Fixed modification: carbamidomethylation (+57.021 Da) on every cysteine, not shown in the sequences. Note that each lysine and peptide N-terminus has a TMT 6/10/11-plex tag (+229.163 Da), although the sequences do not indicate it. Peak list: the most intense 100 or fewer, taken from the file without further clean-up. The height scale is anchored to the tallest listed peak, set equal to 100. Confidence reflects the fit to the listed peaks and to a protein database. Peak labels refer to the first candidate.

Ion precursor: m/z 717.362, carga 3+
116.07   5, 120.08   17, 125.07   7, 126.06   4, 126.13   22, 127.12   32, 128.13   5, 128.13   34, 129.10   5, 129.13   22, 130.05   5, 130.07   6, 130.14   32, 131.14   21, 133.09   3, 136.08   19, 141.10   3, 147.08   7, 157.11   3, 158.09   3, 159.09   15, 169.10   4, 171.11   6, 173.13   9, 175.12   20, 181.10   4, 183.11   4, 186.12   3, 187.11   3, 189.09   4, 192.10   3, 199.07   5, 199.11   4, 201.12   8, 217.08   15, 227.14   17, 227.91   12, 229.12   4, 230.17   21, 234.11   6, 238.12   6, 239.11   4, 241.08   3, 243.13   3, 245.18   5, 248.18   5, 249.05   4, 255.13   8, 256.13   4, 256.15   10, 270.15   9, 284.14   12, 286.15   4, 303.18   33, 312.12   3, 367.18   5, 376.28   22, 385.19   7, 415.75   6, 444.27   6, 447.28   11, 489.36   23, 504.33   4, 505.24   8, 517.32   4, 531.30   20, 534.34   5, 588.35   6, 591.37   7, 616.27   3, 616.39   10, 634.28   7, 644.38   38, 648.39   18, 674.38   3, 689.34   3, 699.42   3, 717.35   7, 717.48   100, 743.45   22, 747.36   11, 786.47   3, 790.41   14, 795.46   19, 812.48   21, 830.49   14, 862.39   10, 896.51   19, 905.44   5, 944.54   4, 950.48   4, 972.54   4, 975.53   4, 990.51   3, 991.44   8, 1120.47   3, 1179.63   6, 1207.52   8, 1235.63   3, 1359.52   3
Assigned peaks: 175.12 -> y1; 303.18 -> y2; 505.24 -> y4; 634.28 -> y5; 747.36 -> y6; 862.39 -> y7; 991.44 -> y8; 1120.47 -> y9; 1207.52 -> y10; 444.27 -> b2; 531.30 -> b3; 644.38 -> b4; 743.45 -> b5; 830.49 -> b6; 157.11 -> y1-H2O; 158.09 -> y1-NH3; 286.15 -> y2-NH3; 616.27 -> y5-H2O; 812.48 -> b6-H2O; 616.39 -> a4; 230.17 -> cleaved tag; 126.13 -> reporter ion; 127.12 -> reporter ion; 128.13 -> reporter ion; 128.13 -> reporter ion; 129.13 -> reporter ion; 130.14 -> reporter ion; 131.14 -> reporter ion
Call: VDSLVSLSEEDLESDQR (prob. 0.99)
Modified residues: only the fixed ones
Calculated monoisotopic mass: 2149.0589 Da
Share of listed intensity explained: 42%
Bond coverage: 14 of 16

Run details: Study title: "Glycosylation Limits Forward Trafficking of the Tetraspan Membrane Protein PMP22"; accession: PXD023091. The biological source of the sample is Homo sapiens. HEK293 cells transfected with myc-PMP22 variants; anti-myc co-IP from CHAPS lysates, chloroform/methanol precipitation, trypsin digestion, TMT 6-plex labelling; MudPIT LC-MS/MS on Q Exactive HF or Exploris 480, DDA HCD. Recorded for this sample: strain: HEK293; material: cell lysate; treatment: anti-myc co-immunoprecipitation (PMP22 bait); extract: anti-myc immunoprecipitate; method: TMT 6-plex, MudPIT LC-MS/MS. The digesting enzyme was trypsin. Fragmentation = HCD.